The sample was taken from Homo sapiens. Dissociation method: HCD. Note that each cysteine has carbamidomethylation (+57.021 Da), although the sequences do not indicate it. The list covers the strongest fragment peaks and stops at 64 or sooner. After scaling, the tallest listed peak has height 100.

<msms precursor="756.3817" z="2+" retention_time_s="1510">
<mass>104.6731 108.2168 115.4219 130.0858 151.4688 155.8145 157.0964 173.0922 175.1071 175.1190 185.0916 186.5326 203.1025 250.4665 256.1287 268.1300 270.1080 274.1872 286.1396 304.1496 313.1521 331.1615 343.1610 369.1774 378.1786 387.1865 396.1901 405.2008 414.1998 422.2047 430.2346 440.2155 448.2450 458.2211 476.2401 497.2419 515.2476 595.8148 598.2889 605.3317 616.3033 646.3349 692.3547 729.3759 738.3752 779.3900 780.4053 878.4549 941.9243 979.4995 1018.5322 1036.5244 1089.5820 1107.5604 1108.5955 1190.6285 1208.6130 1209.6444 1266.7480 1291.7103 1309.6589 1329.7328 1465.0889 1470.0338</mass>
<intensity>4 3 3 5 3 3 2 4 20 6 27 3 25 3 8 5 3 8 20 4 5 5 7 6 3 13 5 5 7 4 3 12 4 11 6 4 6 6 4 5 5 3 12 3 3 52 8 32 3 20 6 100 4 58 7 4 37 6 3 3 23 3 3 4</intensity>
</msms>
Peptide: TTTTAGTVSSTTEVR, secure
Modifications: none
Formula: C60H106N18O27
Monoisotopic mass: 1510.7475 Da
Share of listed intensity explained: 74%
Backbone bonds with an ion: 11 of 14
From protein: Protein phosphatase 1 regulatory subunit 12A (PPP1R12A, O14974)
Species: Homo sapiens
Measured neutral mass: 1510.749 Da
Stretches of unproven order: T11-E13
Fragment annotation:
y(10) 1036.52
y(11) 1107.56
y(7) 779.39
y(12) 1208.61
y(8) 878.45
b(2)-H2O 185.09
b(2) 203.10
y(13) 1309.66
b(3)-H2O 286.14
y(9) 979.50
a(2) 175.11
b(4)-H2O 387.19
y(6) 692.35
b(5)-H2O 458.22
y(2) 274.19
y(1) 175.12
b(6)-H2O 515.25
b(5) 476.24
internal-TTAG 331.16
y(5) 605.33
b(4) 405.20
b(3) 304.15
internal-TA 173.09
y(13)-H2O 2+ 646.33